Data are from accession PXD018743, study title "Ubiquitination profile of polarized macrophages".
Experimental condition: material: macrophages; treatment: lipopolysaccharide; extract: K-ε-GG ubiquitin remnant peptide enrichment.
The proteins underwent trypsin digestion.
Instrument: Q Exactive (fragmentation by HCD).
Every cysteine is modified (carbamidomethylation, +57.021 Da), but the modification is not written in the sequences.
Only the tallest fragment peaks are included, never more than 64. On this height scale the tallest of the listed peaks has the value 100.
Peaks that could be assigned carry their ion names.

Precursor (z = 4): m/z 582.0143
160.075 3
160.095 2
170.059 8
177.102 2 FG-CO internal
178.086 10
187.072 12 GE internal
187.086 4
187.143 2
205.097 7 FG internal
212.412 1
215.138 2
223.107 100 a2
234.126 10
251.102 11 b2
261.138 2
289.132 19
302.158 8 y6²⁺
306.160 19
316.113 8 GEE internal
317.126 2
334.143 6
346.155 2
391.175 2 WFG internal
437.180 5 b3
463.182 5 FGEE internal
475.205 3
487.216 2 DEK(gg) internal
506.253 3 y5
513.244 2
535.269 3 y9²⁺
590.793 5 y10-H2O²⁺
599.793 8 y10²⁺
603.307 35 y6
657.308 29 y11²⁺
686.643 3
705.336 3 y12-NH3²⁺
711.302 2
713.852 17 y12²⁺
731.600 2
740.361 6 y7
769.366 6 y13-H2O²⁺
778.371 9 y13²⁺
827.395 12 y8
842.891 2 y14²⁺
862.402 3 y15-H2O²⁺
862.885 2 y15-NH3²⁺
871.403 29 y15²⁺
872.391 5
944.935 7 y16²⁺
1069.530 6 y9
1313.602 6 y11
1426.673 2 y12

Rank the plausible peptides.
SYWFGEEIDEK(gg)SHPGSSQK - 99%